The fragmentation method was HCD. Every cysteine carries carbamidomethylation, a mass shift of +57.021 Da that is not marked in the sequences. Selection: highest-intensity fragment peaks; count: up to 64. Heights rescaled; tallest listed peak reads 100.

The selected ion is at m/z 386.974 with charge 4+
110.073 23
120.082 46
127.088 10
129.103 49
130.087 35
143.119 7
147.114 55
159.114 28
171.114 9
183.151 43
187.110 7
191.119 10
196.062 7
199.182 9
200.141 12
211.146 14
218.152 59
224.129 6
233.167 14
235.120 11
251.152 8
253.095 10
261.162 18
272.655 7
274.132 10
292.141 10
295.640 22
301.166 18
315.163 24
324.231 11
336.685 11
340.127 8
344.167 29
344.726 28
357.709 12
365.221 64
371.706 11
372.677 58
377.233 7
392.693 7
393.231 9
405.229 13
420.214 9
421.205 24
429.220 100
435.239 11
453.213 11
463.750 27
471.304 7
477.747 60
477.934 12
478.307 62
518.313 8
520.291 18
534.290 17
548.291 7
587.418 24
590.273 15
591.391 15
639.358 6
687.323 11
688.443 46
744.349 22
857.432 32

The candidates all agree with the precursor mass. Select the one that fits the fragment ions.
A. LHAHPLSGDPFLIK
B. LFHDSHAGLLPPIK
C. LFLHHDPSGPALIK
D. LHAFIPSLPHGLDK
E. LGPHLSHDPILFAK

E, sequence LGPHLSHDPILFAK. Tally of matched b and y ions: 4 for A, 4 for B, 4 for C, 3 for D and 17 for E.

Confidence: 0.99
Peaks accounted for: 110.07 immonium H, 120.08 immonium F, 129.10 y1-H2O, 130.09 y1-NH3, 143.12 a2, 147.11 y1, 171.11 b2, 183.15 int. PI-CO, 200.14 y2-H2O, 211.15 int. PI, 218.15 y2, 233.17 int. LF-CO, 235.12 int. PH, 251.15 int. HL, 253.10 int. HD, 261.16 int. LF, 292.14 int. GPH, 324.23 int. PIL, 340.13 int. SHD, 344.73 y6++, 365.22 y3, 371.71 b7++, 377.23 a4, 393.23 y7-H2O++, 405.23 b4, 420.21 b8-H2O++, 429.22 b8++, 435.24 int. PHLS, 453.21 int. LSHD, 471.30 int. PILF, 477.75 b9++, 477.93 y13+++, 478.31 y4, 518.31 b5, 534.29 b10++, 591.39 y5, 639.36 y11++, 687.32 int. PHLSHD, 688.44 y6, 857.43 b8